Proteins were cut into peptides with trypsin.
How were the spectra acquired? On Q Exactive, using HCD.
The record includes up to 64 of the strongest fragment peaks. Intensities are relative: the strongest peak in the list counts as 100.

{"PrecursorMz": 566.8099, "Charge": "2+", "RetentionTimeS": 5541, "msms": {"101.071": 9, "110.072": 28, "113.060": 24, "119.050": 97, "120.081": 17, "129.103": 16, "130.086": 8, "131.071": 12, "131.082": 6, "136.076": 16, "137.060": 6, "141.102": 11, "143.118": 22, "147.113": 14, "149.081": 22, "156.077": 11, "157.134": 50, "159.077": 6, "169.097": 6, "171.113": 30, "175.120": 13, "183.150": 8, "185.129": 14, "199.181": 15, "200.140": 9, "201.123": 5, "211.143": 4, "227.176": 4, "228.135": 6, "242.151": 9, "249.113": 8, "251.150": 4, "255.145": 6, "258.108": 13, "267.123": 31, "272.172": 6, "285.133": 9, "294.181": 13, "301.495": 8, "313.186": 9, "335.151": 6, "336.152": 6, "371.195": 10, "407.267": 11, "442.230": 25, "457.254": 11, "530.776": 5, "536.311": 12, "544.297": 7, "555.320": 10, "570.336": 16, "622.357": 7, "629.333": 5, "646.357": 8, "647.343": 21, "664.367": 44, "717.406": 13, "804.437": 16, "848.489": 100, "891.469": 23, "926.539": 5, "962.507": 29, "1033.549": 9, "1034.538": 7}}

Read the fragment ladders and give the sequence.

The precursor's neutral mass is 1131.605 Da, given m/z 566.8099 and charge 2+.

For the y series, read from the C-terminus and start from water plus a proton (19.018):
y1 175.120: +156.102 = R
y2 272.172: +97.052 = P
y4 457.254: +185.082 = a mass that would fit A + N, or G + Q
y5 570.336: +113.082 = L/I
y6 717.406: +147.070 = F
y7 804.437: +87.031 = S
y8 891.469: +87.032 = S
y9 962.507: +71.038 = A
y10 1033.549: +71.042 = A
Between the last y ion and the whole peptide (MH+): 99.06 = V

b-ion ladder, read starting at the N-terminus, from a single proton (1.007):
b2 171.113: +170.106 = a mass that would fit A + V, or G + L/I
b3 242.151: +71.038 = A

Result: VAASSFL(185.082 Da)PR, incomplete where a mass is shown. L is written for L/I.

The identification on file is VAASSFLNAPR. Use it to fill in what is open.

185.082: NA, 185.080 by calculation
Calculated mass 1131.604 Da; observed 1131.605 Da.

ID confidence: 99%
Ion assignments: [(175.120, "y1"), (272.172, "y2"), (457.254, "y4"), (570.336, "y5"), (717.406, "y6"), (804.437, "y7"), (891.469, "y8"), (962.507, "y9"), (1033.549, "y10"), (171.113, "b2"), (242.151, "b3"), (255.145, "y2-NH3"), (143.118, "a2"), (120.081, "imm F")]